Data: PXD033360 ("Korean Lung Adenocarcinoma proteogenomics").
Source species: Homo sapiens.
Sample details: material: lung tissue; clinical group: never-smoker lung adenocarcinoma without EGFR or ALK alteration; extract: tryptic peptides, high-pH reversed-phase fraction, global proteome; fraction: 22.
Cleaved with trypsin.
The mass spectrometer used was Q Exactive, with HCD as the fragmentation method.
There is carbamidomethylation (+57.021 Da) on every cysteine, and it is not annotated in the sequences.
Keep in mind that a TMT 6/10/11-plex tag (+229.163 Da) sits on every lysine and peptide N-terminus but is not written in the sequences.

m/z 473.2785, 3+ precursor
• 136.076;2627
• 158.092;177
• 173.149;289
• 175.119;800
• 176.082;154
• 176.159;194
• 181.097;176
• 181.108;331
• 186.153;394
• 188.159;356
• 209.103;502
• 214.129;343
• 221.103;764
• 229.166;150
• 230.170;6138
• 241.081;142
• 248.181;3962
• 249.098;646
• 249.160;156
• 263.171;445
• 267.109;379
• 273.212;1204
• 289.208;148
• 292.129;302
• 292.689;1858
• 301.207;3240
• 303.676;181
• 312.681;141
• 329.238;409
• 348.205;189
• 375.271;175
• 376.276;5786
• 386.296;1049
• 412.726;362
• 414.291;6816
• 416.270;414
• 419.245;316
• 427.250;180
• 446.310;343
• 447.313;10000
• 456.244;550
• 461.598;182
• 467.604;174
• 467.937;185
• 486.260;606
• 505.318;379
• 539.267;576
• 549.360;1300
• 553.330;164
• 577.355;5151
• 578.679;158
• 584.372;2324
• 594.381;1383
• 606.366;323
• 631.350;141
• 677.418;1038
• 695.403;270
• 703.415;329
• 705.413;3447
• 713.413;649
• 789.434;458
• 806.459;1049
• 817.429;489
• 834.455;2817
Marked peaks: 136.076 immonium Y, 181.108 internal-HA-CO, 209.103 internal-HA, 230.170 tag ion, 249.098 internal-EH-H2O, 267.109 internal-EH, 273.212 a(1), 292.129 internal-YQ, 292.689 y(3)++, 301.207 b(1), 348.205 y(4)-H2O++, 376.276 y(1), 386.296 a(2), 412.726 y(5)-NH3++, 414.291 b(2), 447.313 y(2), 467.604 precursor-NH3+++, 467.937 precursor-NH3+++ M+1, 486.260 b(6)++, 549.360 a(3), 577.355 b(3), 584.372 y(3), 677.418 a(4), 695.403 y(4)-H2O, 705.413 b(4), 713.413 y(4), 806.459 a(5), 817.429 b(5)-NH3, 834.455 b(5)
Peptide candidates: {"ALYQEHAK": "secure, 99%"}
Theoretical neutral mass: 1416.8131 Da; Explained intensity: 80%; Bond coverage: 7 of 7; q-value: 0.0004; Protein: PAX3- and PAX7-binding protein 1 (PAXBP1, Q9Y5B6); Position in protein: 519-526; Organism: Homo sapiens